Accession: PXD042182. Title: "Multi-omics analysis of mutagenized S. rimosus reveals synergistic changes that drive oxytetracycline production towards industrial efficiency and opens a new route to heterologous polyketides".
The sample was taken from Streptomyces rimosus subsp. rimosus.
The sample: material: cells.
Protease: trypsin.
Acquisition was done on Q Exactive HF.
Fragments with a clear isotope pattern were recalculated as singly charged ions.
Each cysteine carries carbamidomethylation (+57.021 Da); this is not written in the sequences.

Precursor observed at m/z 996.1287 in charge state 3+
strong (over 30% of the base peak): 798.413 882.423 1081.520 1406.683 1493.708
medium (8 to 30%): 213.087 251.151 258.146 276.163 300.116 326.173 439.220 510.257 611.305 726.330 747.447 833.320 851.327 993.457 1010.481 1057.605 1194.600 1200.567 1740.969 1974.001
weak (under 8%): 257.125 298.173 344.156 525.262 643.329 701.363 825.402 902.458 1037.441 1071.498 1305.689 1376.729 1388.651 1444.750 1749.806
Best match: GFDGASCGVSVSIGAQSPDIAQGVDTAYEK (0.90)
Modifications: only the fixed ones | Molecular formula: C126H196N34O48S | Calculated mass: 2985.3662 Da | Precursor mass error: -0.6 ppm | Explained intensity: 67% | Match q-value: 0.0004 | Neutral mass: 2985.364 Da | Stretches of unproven order: G1-V11, S12-Q16, P18-D19, Y28-K30
Labelled peaks: 213.087: int. PD | 257.125: int. GAQ | 258.146: y(2)-H2O | 326.173: int. PDI | 344.156: int. GAQS | 439.220: y(3) | 510.257: y(4) | 611.305: y(5) | 726.330: y(6) | 825.402: y(7) | 833.320: b(9)-H2O | 882.423: y(8) | 993.457: y(9)-NH3 | 1010.481: y(9) | 1037.441: b(11) | 1081.520: y(10) | 1194.600: y(11) | 1406.683: y(13) | 1493.708: y(14)